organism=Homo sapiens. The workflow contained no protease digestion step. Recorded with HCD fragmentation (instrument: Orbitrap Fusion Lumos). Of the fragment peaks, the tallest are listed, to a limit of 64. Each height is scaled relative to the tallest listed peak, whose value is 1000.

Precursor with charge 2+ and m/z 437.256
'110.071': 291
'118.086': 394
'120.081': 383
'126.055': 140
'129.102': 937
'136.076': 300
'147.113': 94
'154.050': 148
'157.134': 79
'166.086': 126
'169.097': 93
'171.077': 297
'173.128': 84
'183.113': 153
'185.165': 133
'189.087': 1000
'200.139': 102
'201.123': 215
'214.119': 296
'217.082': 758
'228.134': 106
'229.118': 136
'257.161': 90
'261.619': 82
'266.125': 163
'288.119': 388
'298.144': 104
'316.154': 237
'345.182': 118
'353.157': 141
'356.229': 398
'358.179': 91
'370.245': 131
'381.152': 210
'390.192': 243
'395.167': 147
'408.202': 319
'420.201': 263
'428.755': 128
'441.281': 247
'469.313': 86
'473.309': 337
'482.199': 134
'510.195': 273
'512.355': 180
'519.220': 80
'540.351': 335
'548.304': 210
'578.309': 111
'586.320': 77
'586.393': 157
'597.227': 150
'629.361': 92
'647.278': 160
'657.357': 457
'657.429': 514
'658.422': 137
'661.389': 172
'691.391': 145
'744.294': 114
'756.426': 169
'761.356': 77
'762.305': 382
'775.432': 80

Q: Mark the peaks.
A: 118.09 y1 +V; 473.31 y5; 586.39 y6 +I; 657.43 y7 +A; 217.08 b2 +SE; 288.12 b3 +A; 586.32 b6 +IKG; 657.36 b7 +A; 756.43 b8 +V; 189.09 a2; 629.36 a7; 228.13 internal GAV; 257.16 internal KGA; 356.23 internal KGAV; 370.25 internal AIKG

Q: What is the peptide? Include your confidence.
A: SEAIKGAVV
Match confidence: 99%

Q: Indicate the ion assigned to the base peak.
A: At m/z 189.087: a2, corresponding to the first 2 residues (SE), charge 1+, minus CO.

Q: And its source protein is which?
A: Stress-70 protein, mitochondrial (HSPA9, P38646), residues 48 to 56.